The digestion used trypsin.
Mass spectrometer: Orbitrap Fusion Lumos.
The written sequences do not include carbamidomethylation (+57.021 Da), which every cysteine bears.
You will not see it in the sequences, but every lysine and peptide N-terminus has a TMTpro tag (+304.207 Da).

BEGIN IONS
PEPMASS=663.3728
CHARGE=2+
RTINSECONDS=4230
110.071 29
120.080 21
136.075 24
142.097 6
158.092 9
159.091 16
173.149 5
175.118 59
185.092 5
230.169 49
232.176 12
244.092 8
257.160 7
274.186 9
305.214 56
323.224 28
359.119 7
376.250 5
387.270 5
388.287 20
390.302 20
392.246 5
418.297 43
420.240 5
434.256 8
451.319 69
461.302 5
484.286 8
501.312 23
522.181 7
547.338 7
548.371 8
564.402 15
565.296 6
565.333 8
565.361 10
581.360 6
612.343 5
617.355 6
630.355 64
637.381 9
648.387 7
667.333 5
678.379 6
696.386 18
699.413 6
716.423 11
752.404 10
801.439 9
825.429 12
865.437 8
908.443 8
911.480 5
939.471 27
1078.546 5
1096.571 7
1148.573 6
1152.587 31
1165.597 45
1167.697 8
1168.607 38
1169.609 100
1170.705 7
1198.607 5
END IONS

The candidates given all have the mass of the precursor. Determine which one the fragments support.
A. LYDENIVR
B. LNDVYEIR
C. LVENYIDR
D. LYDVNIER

A = LYDENIVR.

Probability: 0.99
Fragment matches: 136.075 is immonium Y, 158.092 is y1-NH3, 175.118 is y1, 257.160 is y2-NH3, 274.186 is y2, 305.214 is whole tag, 359.119 is int. DEN, 387.270 is y3, 390.302 is a1, 418.297 is b1, 484.286 is y4-NH3, 501.312 is y4, 522.181 is int. YDEN, 581.360 is b2, 612.343 is y5-H2O, 630.355 is y5, 678.379 is b3-H2O, 696.386 is b3, 825.429 is b4, 908.443 is y7, 911.480 is a5, 939.471 is b5